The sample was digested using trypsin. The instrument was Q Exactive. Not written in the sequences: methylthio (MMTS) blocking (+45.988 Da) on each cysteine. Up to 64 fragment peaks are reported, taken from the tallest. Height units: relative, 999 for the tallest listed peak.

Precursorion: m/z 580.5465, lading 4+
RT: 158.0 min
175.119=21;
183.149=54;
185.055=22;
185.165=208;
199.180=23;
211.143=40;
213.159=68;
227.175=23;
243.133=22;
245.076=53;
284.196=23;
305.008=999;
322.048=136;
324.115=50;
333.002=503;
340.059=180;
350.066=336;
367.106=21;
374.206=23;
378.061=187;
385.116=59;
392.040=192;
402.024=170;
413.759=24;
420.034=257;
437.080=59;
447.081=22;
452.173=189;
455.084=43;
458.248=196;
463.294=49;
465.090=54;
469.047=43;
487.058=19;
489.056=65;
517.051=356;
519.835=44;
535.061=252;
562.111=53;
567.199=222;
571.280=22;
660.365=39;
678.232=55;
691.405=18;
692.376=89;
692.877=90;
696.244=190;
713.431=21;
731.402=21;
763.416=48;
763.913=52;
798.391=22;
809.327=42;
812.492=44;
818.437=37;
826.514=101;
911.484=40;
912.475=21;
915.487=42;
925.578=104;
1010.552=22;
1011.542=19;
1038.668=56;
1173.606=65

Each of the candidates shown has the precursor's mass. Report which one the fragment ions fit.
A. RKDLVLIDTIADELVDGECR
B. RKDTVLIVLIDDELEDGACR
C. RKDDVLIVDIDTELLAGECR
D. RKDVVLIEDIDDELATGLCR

Answer: B
b and y ions matched in the spectrum: 2 for A, 14 for B, 3 for C and 2 for D.

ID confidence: very high
Fragment annotation:
567.20 y5
696.24 y6
452.17 y4
925.58 b8
826.51 b7
1038.67 b9
678.23 y6-H2O
324.12 y2
463.29 b8++
519.84 b9++
809.33 y7
413.76 b7++
175.12 y1
713.43 b6
691.41 b12++